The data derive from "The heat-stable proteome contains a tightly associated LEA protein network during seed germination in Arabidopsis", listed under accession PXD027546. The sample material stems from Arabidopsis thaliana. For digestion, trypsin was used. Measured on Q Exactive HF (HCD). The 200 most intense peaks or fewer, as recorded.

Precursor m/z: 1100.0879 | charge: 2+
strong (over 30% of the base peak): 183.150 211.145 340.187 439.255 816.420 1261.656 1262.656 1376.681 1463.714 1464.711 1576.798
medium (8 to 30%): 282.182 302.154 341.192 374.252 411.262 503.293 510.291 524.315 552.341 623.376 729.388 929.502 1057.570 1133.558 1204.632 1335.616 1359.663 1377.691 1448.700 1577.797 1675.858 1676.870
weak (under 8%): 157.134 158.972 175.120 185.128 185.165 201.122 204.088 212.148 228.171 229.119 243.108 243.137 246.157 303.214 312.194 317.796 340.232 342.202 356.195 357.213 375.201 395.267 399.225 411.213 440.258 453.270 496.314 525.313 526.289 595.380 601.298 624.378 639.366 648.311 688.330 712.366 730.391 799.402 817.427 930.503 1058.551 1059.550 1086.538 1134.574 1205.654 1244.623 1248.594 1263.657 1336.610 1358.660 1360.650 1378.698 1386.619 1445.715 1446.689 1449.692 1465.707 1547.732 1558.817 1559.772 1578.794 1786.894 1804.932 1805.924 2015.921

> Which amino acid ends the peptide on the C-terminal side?
Lysine, written K.

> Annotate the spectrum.
157.134 [a2], 183.150 [int LP-28], 185.128 [b2], 201.122 [int IS], 211.145 [int LP], 212.148 [int LP isotope], 229.119 [int EV], 243.137 [int LE], 282.182 [b3], 303.214 [y2], 340.187 [int PLE], 341.192 [int PLE isotope], 342.202 [int LEV], 374.252 [y3], 395.267 [b4], 439.255 [int PLEV], 440.258 [int PLEV isotope], 453.270 [int LPLE], 503.293 [y4], 552.341 [int PLEVI], 595.380 [a6], 623.376 [b6], 624.378 [b6 isotope], 712.366 [y6-17], 729.388 [y6], 730.391 [y6 isotope], 799.402 [y7-17], 816.420 [y7], 817.427 [y7 isotope], 929.502 [y8], 930.503 [y8 isotope], 1057.570 [y9], 1204.632 [y10], 1244.623 [y11-17], 1261.656 [y11], 1262.656 [y11 isotope], 1263.657 [y11 2nd isotope], 1358.660 [y12-18], 1359.663 [y12-17], 1376.681 [y12], 1377.691 [y12 isotope], 1378.698 [y12 2nd isotope], 1445.715 [y13-18], 1446.689 [y13-17], 1463.714 [y13], 1464.711 [y13 isotope], 1465.707 [y13 2nd isotope], 1559.772 [y14-17], 1576.798 [y14], 1577.797 [y14 isotope], 1578.794 [y14 2nd isotope], 1675.858 [y15], 1676.870 [y15 isotope], 1786.894 [y16-18]

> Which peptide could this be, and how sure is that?
1. ALPLEVISN[Deamidated]GFQISPEEARK - 0.99